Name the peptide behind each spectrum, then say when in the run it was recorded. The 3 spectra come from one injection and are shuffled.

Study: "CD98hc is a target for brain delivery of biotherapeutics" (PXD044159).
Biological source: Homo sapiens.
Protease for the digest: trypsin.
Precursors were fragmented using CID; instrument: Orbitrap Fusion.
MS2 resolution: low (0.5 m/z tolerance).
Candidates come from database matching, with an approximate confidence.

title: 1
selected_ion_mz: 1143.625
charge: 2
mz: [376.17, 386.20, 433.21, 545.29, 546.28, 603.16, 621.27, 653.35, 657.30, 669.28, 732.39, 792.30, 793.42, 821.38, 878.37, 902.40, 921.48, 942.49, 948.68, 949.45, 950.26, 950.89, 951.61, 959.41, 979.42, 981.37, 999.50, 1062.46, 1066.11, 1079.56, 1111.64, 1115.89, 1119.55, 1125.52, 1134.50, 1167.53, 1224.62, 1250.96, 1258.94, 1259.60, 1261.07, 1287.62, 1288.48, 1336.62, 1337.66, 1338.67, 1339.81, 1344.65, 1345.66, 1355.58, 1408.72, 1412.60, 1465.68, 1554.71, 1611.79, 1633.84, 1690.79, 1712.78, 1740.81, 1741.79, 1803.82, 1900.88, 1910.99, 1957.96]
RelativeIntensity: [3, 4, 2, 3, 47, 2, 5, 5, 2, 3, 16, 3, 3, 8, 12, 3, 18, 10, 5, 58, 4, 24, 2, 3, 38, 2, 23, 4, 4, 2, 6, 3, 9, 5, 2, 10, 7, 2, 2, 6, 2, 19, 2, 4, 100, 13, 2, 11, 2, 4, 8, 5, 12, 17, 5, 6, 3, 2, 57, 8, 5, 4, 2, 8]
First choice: (tmt)-VGPP(ox)GPAGAP(ox)GPAGPLGEP(ox)GK(tmt)
Est. probability: 0.90
Assignments: 376.17 [y1], 386.20 [b2], 433.21 [y2], 546.28 [y3], 653.35 [b5], 657.30 [y4-H2O], 669.28 [y12(2+)], 732.39 [b6-H2O or y5], 793.42 [a7], 821.38 [b7], 878.37 [b8], 902.40 [y18(2+)], 921.48 [a9], 942.49 [y7], 949.45 [b9], 950.26 [b9 13C], 950.89 [y19(2+)], 979.42 [y20(2+)], 999.50 [y8], 1062.46 [b10], 1119.55 [b11], 1167.53 [y10], 1224.62 [y11], 1259.60 [a13], 1287.62 [b13], 1288.48 [b13 13C], 1337.66 [y12], 1338.67 [y12 13C], 1344.65 [b14], 1345.66 [b14 13C], 1408.72 [y13], 1465.68 [y14], 1554.71 [b16], 1611.79 [b17], 1633.84 [y16], 1690.79 [y17], 1740.81 [b18], 1741.79 [b18 13C], 1803.82 [y18], 1900.88 [y19], 1910.99 [b20], 1957.96 [y20]
Elution time: 66.3 minutes

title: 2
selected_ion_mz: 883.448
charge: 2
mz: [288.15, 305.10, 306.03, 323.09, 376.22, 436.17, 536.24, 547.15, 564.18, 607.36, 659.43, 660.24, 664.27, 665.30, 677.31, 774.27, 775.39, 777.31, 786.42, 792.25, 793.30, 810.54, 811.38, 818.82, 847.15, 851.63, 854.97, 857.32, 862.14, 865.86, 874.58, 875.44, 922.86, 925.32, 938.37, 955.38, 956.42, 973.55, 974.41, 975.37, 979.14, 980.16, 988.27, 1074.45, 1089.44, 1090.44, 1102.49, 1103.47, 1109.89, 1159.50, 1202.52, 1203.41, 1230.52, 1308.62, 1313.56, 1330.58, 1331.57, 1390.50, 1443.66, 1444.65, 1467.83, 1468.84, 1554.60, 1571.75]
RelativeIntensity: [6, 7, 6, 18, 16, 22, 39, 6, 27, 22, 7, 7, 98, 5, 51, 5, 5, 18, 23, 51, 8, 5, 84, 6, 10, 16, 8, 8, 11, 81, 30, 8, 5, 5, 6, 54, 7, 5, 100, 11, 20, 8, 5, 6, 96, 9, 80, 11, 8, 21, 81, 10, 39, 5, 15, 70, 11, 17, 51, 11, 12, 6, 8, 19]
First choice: GHQLQLDYFGAC(cam)K(tmt)
Est. probability: 0.99
Assignments: 305.10 [b3-H2O], 323.09 [b3], 376.22 [y1], 436.17 [b4], 536.24 [y2], 547.15 [b5-NH3], 564.18 [b5], 607.36 [y3], 659.43 [b6-H2O], 660.24 [b6-NH3], 664.27 [y4], 665.30 [y4 13C], 677.31 [b6], 774.27 [b7-H2O], 777.31 [y11-H2O(2+)], 786.42 [y11(2+)], 792.25 [b7], 811.38 [y5], 854.97 [y12(2+)], 874.58 [prec-H2O(2+)], 938.37 [b8-NH3], 955.38 [b8], 974.41 [y6], 975.37 [y6 13C], 1074.45 [a9], 1089.44 [y7], 1090.44 [y7 13C], 1102.49 [b9], 1103.47 [b9 13C], 1159.50 [b10], 1202.52 [y8], 1203.41 [y8 13C], 1230.52 [b11], 1313.56 [y9-NH3], 1330.58 [y9], 1331.57 [y9 13C], 1390.50 [b12], 1443.66 [y10], 1444.65 [y10 13C], 1571.75 [y11]
Elution time: 63.3 minutes

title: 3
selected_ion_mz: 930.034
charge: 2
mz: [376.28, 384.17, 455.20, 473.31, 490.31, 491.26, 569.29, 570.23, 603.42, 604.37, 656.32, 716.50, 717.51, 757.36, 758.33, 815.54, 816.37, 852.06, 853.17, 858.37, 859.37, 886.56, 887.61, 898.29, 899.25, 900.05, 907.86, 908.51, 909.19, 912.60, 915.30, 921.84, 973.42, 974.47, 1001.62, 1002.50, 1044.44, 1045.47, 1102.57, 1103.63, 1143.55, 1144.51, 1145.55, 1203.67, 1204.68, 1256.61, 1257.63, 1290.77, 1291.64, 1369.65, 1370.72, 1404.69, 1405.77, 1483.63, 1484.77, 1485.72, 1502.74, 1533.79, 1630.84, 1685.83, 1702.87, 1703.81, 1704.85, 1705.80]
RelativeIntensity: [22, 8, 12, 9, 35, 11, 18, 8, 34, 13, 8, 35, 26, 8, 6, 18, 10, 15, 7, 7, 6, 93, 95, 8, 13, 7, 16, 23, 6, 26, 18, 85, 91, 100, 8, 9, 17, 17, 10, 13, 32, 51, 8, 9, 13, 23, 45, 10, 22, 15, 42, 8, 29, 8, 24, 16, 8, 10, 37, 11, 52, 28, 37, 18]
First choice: (tmt)-PGANSTTDAVLLNK(tmt)
Est. probability: 0.99
Assignments: 376.28 [y1], 384.17 [b2], 455.20 [b3], 473.31 [y2-NH3], 490.31 [y2], 491.26 [y2 13C], 569.29 [b4], 570.23 [b4 13C], 603.42 [y3], 604.37 [y3 13C], 656.32 [b5], 716.50 [y4], 757.36 [b6], 815.54 [y5], 816.37 [y5 13C], 858.37 [b7], 886.56 [y6], 921.84 [prec-NH3(2+)], 973.42 [b8], 1001.62 [y7], 1044.44 [b9], 1102.57 [y8], 1143.55 [b10], 1203.67 [y9], 1256.61 [b11], 1290.77 [y10], 1369.65 [b12], 1404.69 [y11]
Elution time: 80.0 minutes